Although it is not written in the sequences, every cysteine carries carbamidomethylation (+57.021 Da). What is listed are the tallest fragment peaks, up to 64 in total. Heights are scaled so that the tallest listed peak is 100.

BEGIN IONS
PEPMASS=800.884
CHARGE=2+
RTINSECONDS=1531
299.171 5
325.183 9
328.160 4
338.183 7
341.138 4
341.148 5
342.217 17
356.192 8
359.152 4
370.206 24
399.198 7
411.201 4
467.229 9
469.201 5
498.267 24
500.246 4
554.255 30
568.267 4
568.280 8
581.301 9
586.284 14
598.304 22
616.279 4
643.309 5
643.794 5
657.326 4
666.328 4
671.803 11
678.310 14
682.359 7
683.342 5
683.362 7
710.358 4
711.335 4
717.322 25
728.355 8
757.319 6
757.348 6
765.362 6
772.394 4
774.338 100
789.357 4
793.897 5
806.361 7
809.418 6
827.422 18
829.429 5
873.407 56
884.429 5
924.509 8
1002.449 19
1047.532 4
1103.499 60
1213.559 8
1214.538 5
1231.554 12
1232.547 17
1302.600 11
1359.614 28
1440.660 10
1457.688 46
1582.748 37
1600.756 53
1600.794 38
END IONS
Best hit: AAVGAQTEVGYSEYR
How sure: 0.99
Monoisotopic mass: 1599.7529 Da
Bonds covered: 12 of 14
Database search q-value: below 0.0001
From protein: Lipoprotein (CCNA_01344, A0A0H3C7V0)
Position in protein: 38-52
Measured neutral mass: 1599.753 Da
Stretches of unproven order: A2-V3, Y14-R15
Fragment assignments:
b4 299.171
y2 338.183
int(VGAQ) 356.192
int(QTE) 359.152
b5 370.206
y3 467.229
b6 498.267
y4 554.255
b7-H2O 581.301
y10^2 616.279
y12-NH3^2 671.803
b8-NH3 711.335
y5 717.322
b8 728.355
y6-NH3 757.319
y14^2 765.362
y6 774.338
b9-H2O 809.418
b9 827.422
y7 873.407
y8 1002.449
y9 1103.499
y10-NH3 1214.538
y10 1231.554
y10 M+1 1232.547
y11 1302.600
y12 1359.614
y13-H2O 1440.660
precursor 1600.756

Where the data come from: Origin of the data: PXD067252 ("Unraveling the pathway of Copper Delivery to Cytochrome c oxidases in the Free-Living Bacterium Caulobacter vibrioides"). The sample was obtained from Caulobacter vibrioides NA1000. The sample: strain: NA1000; material: whole cells. Protease for the digest: trypsin. Acquisition instrument: timsTOF Pro.